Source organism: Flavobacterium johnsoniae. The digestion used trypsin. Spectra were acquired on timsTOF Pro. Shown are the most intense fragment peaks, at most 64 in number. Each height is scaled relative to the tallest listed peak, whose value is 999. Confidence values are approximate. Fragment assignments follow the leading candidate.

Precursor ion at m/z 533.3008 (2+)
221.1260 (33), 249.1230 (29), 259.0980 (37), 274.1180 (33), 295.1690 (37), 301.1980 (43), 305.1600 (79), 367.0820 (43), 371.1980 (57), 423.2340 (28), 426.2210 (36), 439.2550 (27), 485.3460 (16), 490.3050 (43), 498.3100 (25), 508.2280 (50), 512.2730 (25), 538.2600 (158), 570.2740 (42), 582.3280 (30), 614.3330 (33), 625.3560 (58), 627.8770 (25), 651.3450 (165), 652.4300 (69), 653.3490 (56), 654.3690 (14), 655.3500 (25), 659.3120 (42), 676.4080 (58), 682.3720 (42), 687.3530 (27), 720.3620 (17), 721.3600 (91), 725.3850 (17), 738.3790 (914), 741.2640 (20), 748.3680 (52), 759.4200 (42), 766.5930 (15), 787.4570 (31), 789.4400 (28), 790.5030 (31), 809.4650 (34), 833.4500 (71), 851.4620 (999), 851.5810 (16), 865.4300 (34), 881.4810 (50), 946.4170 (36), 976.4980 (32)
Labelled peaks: 423.2340 y3+ +TFR, 538.2600 y4+ +D, 651.3450 y5+ +I, 738.3790 y6+ +S, 851.4620 y7+ +L, 305.1600 y2-NH3+, 720.3620 y6-H2O+, 833.4500 y7-H2O+, 625.3560 b6-H2O+, 221.1260 internal TF-CO, 249.1230 internal TF
Peptide call: TLLSIDTFR - 99%
Calculated monoisotopic mass: 1064.5866 Da | Precursor mass error: +0.4 ppm | Matched intensity: 64% | Cleavages seen: 5 of 8 | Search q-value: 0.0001 | From protein: Dihydropteroate synthase (Fjoh_3497, A5FE55) | Precursor neutral mass: 1064.587 Da